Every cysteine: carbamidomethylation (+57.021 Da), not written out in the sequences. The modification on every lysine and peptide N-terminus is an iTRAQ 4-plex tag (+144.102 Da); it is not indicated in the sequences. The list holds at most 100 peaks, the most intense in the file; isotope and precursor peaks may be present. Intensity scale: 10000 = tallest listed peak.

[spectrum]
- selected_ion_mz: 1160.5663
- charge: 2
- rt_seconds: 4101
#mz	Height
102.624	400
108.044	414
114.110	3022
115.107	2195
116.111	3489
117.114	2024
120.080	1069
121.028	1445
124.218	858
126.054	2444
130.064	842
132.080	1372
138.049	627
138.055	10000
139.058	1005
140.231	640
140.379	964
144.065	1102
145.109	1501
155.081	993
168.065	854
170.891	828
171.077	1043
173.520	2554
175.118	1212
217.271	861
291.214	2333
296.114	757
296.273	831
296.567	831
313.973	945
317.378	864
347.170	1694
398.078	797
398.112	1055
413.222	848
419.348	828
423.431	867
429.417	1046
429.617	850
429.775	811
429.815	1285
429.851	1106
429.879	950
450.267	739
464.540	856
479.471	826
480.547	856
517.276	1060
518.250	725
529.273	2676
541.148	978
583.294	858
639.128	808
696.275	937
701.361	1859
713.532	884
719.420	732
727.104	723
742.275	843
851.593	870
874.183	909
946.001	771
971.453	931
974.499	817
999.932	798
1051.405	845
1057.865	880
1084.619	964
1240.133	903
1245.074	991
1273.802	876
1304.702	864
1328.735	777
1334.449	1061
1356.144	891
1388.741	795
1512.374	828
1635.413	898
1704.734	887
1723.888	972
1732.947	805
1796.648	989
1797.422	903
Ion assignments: 175.118 [y1 +R]; 529.273 [y4 +PQE]; 347.170 [b2 +SD]; 517.276 [b4 +LG]; 701.361 [b6 +PS]; 145.109 [intact tag]; 114.110 [reporter]; 115.107 [reporter]; 116.111 [reporter]; 117.114 [reporter]
Possible identities:
- SDLGPSYGGWQVLDATPQER: very likely, 90%
Monoisotopic mass: 2319.1253 Da
Cleavages seen: 5 of 19
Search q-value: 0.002
Protein match: Protein-glutamine gamma-glutamyltransferase E (TGM3, Q08188)
Taxon: Homo sapiens
Neutral mass: 2319.118 Da
Residues whose order the peaks leave open: S1-D2, L3-G4, P5-S6, Y7-T16, P17-E19

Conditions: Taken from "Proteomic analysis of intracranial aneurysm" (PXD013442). The sample was obtained from Homo sapiens. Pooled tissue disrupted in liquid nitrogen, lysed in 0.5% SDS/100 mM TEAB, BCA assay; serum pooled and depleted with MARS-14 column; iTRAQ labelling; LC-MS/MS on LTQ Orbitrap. Peptides were generated by digestion with trypsin. How were the spectra acquired? On LTQ Orbitrap, using HCD.